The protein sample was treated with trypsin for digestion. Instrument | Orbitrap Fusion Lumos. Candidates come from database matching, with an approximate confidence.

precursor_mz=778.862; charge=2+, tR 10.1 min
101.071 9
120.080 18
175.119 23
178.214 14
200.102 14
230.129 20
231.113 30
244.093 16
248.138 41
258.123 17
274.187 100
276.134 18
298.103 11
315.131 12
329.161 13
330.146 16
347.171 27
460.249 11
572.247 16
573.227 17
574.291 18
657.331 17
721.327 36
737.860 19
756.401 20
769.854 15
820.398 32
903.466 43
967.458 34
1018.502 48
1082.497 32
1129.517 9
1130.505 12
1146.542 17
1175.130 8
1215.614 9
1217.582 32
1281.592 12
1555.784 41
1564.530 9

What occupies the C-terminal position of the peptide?
R, arginine.

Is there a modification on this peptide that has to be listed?
Yes, this peptide has oxidation on M8.

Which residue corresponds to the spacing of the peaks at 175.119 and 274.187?
A gap of 99.068 fits valine (V), residue mass 99.068.

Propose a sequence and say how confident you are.
QFAQDFVM[Oxidation]NADVR [very strong]

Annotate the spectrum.
* 175.12 = y1
* 274.19 = y2
* 460.25 = y4
* 574.29 = y5
* 721.33 = y6
* 820.40 = y7
* 967.46 = y8
* 1082.50 = y9
* 1281.59 = y11
* 276.13 = b2
* 347.17 = b3
* 657.33 = y6-CH4SO
* 756.40 = y7-CH4SO
* 903.47 = y8-CH4SO
* 1217.58 = y11-CH4SO
* 258.12 = b2-H2O
* 329.16 = b3-H2O
* 330.15 = b3-NH3
* 572.25 = b5-H2O
* 573.23 = b5-NH3
* 101.07 = a1
* 248.14 = a2
* 769.85 = parent-H2O^2
* 200.10 = internal-AQ
* 244.09 = internal-QD
* 315.13 = internal-AQD
* 120.08 = imm F